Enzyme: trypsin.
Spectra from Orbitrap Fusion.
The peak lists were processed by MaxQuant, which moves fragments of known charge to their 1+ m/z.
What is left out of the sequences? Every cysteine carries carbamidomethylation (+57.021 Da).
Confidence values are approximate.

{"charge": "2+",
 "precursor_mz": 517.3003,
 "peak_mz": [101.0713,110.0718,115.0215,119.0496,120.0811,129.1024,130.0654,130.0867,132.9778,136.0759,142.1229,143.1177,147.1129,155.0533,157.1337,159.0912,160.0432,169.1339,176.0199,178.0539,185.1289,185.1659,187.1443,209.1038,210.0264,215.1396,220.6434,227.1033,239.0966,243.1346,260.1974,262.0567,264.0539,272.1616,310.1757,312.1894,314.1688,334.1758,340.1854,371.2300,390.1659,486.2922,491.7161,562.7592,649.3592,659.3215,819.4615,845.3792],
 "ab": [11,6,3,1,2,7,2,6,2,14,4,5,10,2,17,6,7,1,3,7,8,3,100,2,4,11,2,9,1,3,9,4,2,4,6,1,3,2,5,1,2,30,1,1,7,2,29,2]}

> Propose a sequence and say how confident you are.
TIGLYPEIK [almost certain, 99%]

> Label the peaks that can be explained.
a2: 187.1443
y4: 486.2922
y7: 819.4615
Y immonium: 136.0759
b2: 215.1396
y1: 147.1129
internal-PE: 227.1033
y2: 260.1974
y1-18: 129.1024
y5: 649.3592
y1-17: 130.0867
internal-PEI: 340.1854
b3: 272.1616
internal-EI: 243.1346
internal-YPE: 390.1659
internal-GLY: 334.1758
y3-18: 371.2300

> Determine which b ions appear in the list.
b2 and b3.